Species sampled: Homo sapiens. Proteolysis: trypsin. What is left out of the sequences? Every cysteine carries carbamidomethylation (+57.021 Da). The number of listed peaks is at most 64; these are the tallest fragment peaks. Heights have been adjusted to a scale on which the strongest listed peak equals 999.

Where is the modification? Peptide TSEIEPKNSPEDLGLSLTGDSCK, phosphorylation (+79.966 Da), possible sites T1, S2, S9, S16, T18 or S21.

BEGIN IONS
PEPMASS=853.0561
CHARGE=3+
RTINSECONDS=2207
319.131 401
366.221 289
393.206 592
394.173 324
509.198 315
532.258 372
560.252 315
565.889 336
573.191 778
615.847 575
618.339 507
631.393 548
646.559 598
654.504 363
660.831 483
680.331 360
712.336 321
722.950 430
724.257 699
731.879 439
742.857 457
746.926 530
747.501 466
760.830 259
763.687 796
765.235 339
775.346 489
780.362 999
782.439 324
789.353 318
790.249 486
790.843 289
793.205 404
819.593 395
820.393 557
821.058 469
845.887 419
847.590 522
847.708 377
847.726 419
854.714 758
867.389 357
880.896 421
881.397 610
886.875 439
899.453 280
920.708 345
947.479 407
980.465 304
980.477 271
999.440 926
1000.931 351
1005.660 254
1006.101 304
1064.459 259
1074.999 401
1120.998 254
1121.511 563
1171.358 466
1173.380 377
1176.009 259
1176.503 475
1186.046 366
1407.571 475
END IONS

The evidence from b7^2+ at 393.206, y16^2+ at 886.875 and y18^2+ at 999.440 fits S9 and not S2. The modification must be on S9, not on S16, to fit b15^2+ at 845.887, y8 at 867.389 and b12 at 1407.571. Compatible with b7^2+ at 393.206, y16^2+ at 886.875 and y18^2+ at 999.440: S9. Not compatible: T1. Answer: S9 (TSEIEPKNS(+79.97)PEDLGLSLTGDSCK).

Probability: 98%
Fragment annotation: y3 394.173 | y4 509.198 | y7 780.362 | y8 867.389 | y9 980.477 | y16^2+ 886.875 | y18^2+ 999.440 | b5 560.252 | b7^2+ 393.206 | b8 899.453 | b12 1407.571 | b13^2+ 760.830 | b14^2+ 789.353 | b15^2+ 845.887 | y21-H2O^2+ 1176.009 | y21-NH3^2+ 1176.503 | b16-NH3^2+ 880.896 | b18-H3PO4^2+ 947.479 | a5 532.258 | precursor-H3PO4^3+ 820.393 | b16-NH3^2+ isotope 881.397